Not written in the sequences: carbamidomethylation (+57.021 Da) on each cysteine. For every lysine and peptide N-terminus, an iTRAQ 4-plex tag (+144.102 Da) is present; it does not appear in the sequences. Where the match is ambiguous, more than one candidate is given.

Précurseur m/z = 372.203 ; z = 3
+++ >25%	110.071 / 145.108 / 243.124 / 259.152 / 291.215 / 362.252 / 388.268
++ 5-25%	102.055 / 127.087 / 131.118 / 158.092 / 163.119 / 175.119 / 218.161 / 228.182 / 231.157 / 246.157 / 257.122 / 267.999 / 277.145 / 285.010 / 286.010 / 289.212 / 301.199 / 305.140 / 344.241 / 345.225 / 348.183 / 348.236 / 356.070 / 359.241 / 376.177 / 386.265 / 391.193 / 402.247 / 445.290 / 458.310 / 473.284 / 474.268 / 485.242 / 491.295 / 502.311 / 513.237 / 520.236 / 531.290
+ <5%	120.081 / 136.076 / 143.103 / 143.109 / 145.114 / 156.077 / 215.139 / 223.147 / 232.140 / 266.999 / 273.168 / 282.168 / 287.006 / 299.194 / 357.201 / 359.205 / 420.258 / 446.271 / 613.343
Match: TIVHESER
How sure: almost certain
Theoretical neutral mass: 1113.5900 Da | Share of listed intensity explained: 28% | Backbone bonds with an ion: 6 of 7 | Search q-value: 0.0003 | Neutral mass: 1113.587 Da | Order not shown by the fragments: S6-E7
Fragment ions:
* 175.119 = y(1)
* 391.193 = y(3)
* 520.236 = y(4)
* 246.157 = b(1)
* 359.241 = b(2)
* 458.310 = b(3)
* 158.092 = y(1)-17
* 218.161 = a(1)
* 102.055 = immonium E
* 110.071 = immonium H
* 145.108 = cleaved tag

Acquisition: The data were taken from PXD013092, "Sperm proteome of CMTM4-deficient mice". Species of origin: Mus musculus. Sample conditions: material: sperm; itraq mix: Cmtm4 knockout and wild type. Enzyme: trypsin. Recorded on Q Exactive.